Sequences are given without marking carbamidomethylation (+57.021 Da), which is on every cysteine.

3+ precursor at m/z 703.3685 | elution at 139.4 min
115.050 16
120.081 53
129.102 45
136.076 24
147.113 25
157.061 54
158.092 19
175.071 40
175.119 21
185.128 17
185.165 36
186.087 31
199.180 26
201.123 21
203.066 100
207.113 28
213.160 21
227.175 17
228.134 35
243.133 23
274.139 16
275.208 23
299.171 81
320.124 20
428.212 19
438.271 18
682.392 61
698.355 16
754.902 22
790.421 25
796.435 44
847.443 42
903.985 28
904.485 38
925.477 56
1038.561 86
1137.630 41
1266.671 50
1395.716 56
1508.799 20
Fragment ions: 147.11 = y(1) | 275.21 = y(2) | 438.27 = y(3) | 682.39 = y(5) | 796.44 = y(6) | 925.48 = y(7) | 1038.56 = y(8) | 1137.63 = y(9) | 1266.67 = y(10) | 1395.72 = y(11) | 698.36 = y(11)(2+) | 1508.80 = y(12) | 754.90 = y(12)(2+) | 790.42 = y(13)(2+) | 847.44 = y(14)(2+) | 903.99 = y(15)(2+) | 203.07 = b(2) | 129.10 = y(1)-H2O | 175.07 = a(2) | 274.14 = a(3) | 158.09 = int NA-CO | 185.13 = int AL | 185.17 = int VL-CO | 186.09 = int NA | 213.16 = int VL | 228.13 = int LN | 243.13 = int LE | 299.17 = int LNA | 428.21 = int NALE | 120.08 = imm. F | 136.08 = imm. Y | 904.49 = y(15)(2+) iso1
Suggested sequence: SDVLNALEEVIENPFYKK
How sure: 99%
Also possible: none
Mods: none; Share of listed intensity explained: 86%; Observed mass: 2107.084 Da

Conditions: The sample originates from Mus musculus. Conditions of this sample: genotype: wild type; material: intestine; extract: integral membrane fraction (carbonate-extracted); time: adult. Peptides were produced with trypsin as the protease.